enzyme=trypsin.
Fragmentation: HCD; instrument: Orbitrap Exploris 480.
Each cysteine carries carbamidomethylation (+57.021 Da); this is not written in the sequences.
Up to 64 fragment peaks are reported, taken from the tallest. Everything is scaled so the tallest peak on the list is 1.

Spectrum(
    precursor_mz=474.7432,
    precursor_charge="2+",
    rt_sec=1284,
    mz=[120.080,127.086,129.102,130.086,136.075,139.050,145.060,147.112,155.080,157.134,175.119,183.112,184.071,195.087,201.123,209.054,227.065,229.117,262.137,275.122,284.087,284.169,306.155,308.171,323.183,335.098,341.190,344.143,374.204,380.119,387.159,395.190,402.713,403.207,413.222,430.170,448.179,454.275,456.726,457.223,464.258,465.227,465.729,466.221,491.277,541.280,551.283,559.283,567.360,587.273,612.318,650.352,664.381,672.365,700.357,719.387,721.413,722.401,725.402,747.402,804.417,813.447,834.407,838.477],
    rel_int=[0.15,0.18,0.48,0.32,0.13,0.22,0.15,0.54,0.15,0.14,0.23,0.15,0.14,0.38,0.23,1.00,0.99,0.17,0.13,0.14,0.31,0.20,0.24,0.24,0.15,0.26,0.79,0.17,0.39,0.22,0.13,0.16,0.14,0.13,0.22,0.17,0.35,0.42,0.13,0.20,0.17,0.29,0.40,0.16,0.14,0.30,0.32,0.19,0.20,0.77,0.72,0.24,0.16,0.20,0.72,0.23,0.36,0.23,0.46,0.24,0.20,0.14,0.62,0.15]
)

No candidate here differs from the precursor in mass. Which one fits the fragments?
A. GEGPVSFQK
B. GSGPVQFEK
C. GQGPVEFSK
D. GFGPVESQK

GSGPVQFEK, candidate B.

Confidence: 98%
Labelled peaks: 147.112 [y1], 129.102 [y1-H2O], 465.729 [prec-H2O++], 374.204 [y6++], 130.086 [y1-NH3], 551.283 [y4], 650.352 [y5], 747.402 [y6], 804.417 [y7], 466.221 [prec-NH3++], 145.060 [b2], 120.080 [Imm-F], 184.071 [b3-H2O], 402.713 [y7++]